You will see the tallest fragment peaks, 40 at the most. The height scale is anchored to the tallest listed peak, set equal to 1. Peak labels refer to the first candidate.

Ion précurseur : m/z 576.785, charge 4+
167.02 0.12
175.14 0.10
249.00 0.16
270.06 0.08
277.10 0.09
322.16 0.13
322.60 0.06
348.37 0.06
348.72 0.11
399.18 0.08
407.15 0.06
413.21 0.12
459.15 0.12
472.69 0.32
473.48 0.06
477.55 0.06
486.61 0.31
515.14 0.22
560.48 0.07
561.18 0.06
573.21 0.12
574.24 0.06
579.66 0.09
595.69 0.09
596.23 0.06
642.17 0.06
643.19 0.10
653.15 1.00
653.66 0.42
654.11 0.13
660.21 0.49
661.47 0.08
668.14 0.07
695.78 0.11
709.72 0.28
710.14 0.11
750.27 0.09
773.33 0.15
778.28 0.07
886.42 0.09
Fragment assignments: 175.14 = y(1), 322.16 = y(2), 459.15 = y(3), 573.21 = y(4), 660.21 = y(5), 773.33 = y(6), 886.42 = y(7), 277.10 = b(2), 778.28 = b(6), 486.61 = b(7)^2, 560.48 = b(8)^2, 595.69 = b(9)^2, 653.15 = b(10)^2, 709.72 = b(11)^2, 642.17 = y(5)-H2O, 249.00 = a(2), 750.27 = a(6), 643.19 = y(5)-NH3 or y(15)^3, 574.24 = y(4) isotope
Shortlist:
#1 FETDREH(+57.02)FADLLLSNHFR, probability 0.45
#2 FETD(+57.02)REHFADLLLSNHFR, probability 0.10
#3 FETDRE(+57.02)HFADLLLSNHFR, probability 0.10
#4 (+57.02)-FETDREHFADLLLSNHFR, probability 0.05
#5 another sequence or form, probability 0.30
The doubt is over which residue is modified.
Neutral mass: 2303.111 Da

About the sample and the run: The sample was digested using trypsin. Fragment ions were generated by HCD. Fragment m/z values are accurate only to about 0.5.